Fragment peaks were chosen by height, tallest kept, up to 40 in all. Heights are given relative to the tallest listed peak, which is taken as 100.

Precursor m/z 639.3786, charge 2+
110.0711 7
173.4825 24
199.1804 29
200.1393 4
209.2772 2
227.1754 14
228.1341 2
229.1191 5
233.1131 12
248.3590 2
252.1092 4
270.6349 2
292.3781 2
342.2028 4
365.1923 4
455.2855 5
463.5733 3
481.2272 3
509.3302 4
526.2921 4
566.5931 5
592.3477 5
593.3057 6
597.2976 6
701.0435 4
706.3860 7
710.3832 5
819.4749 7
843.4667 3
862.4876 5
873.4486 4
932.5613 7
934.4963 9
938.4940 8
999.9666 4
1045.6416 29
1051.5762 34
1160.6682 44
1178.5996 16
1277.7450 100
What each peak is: [(233.1131, "y2+ +DV"), (597.2976, "y5+ +HNI"), (710.3832, "y6+ +I"), (938.4940, "y8+ +DI"), (1051.5762, "y9+ +L"), (526.2921, "y9++"), (227.1754, "b2+ +LI"), (455.2855, "b4+ +LD"), (932.5613, "b8+"), (1045.6416, "b9+ +I"), (1160.6682, "b10+ +D"), (199.1804, "a2+"), (1277.7450, "parent+"), (200.1393, "NI-CO internal"), (228.1341, "NI internal"), (229.1191, "LD internal"), (252.1092, "HN internal"), (342.2028, "ILD internal"), (365.1923, "IHN internal"), (110.0711, "H immonium")]
Possible peptides:
1. LILDIIHNIDV	0.99
Modified residues: none; Formula: C59H100N14O17; Precursor error: +2.8 ppm; Matched intensity: 74%; Cleavages seen: 8 of 10; Species: Homo sapiens

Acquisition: This one is from Homo sapiens. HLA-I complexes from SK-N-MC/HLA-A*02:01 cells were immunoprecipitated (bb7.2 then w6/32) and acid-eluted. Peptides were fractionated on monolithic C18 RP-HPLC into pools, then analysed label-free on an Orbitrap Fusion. The sample: run type: fraction series; strain: SK-N-MC expressing HLA-A*02:01; material: cells; health: Ewing sarcoma; treatment: untreated; extract: HLA class I peptides (bb7.2 immunoprecipitation); fraction: 4. The samples were not digested with a protease. The experiment used Orbitrap Fusion as its mass spectrometer.